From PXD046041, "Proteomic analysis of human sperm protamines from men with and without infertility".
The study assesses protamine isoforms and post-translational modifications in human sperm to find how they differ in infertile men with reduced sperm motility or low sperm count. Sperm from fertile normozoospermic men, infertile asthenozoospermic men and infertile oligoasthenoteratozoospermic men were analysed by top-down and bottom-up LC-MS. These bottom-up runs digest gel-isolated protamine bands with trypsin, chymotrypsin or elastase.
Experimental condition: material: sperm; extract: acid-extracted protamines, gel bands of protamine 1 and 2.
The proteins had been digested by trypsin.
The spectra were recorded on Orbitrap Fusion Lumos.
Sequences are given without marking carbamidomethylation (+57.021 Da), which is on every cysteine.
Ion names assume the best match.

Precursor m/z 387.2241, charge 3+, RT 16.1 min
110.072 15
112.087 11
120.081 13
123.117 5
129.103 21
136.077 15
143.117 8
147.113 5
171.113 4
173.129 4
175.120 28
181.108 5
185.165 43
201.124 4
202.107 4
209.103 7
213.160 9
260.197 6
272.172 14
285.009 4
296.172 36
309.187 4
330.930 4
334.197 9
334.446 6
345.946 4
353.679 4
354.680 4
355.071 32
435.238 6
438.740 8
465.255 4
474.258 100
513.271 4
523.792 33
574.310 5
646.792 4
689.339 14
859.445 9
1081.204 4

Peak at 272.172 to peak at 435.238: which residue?
That is a gap of 163.066, so it matches tyrosine (Y) (residue mass 163.063).

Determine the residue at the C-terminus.
It is arginine (R).

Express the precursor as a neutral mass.
Evaluating 3 × (m/z − 1.00728) gives 1158.650 Da.

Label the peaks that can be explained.
* 112.087 = R-NH3 immonium
* 136.077 = Y immonium
* 143.117 = internal VA-CO
* 171.113 = internal VA
* 175.120 = y1
* 185.165 = a2
* 213.160 = b2
* 272.172 = y2
* 296.172 = y4^2
* 435.238 = y3
* 438.740 = y7^2
* 465.255 = y8-H2O^2
* 474.258 = y8^2
* 523.792 = y9^2
* 574.310 = y4-NH3
* 689.339 = y5-NH3
* 859.445 = y7-NH3

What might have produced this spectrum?
LVAGIDRYPR
Reliability: 0.99

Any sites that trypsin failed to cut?
Uncut after R7; total 1.

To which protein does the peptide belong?
Large ribosomal subunit protein eL27 (RPL27, P61353), residues 42 to 51.

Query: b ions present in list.
b2.